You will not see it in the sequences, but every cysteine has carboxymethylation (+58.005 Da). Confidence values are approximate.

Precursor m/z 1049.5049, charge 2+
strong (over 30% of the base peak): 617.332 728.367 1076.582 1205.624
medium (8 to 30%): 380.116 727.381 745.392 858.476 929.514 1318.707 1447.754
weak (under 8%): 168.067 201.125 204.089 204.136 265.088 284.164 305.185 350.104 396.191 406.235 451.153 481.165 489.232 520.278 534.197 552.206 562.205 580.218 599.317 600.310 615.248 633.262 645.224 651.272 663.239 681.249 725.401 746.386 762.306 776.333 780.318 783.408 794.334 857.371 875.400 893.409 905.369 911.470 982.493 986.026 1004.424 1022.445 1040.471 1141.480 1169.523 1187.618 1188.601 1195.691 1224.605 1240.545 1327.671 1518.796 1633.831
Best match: VTTM[+31.9898]DAELEFAIQPNTTGK
Reliability: 90%
Alternatives: none close
Modifications: dioxidation on M4 | Elemental formula: C89H144N22O34S | Theoretical neutral mass: 2096.9936 Da | Precursor mass error: +0.8 ppm | Intensity explained: 81% | Bond coverage: 15 of 18 | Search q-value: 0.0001 | Neutral mass: 2096.995 Da
What each peak is: y(6) 617.332 | y(7)-NH3 728.367 | y(11) 1205.624 | y(10) 1076.582 | y(9) 929.514 | y(12) 1318.707 | y(8) 858.476 | y(7) 745.392 | y(7)-H2O 727.381 | y(13) 1447.754 | TM[+31.9898]D internal 380.116 | b(9) 1022.445 | y(3) 305.185 | b(7) 780.318 | y(2) 204.136 | y(6)-H2O 599.317 | y(14) 1518.796 | y(4) 406.235 | y(11)-H2O 1187.618 | b(8) 893.409 | TTM[+31.9898]D internal 481.165 | b(11) 1240.545 | b(7)-H2O 762.306 | y(6)-NH3 600.310 | y(11)-NH3 1188.601 | b(10) 1169.523 | M[+31.9898]DA internal 350.104 | b(6)-H2O 633.262 | b(9)-H2O 1004.424 | TM[+31.9898] internal 265.088 | b(2) 201.125 | b(3)-H2O 284.164 | TM[+31.9898]DA internal 451.153 | y(15) 1633.831 | b(6) 651.272 | b(8)-H2O 875.400 | y(5) 520.278

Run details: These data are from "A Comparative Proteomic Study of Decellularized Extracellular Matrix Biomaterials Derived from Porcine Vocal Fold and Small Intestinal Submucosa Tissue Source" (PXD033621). organism=Sus scrofa. Conditions of this sample: material: small intestinal submucosa; treatment: decellularized (commercial). Digestion: trypsin. Spectra were acquired on Orbitrap Fusion.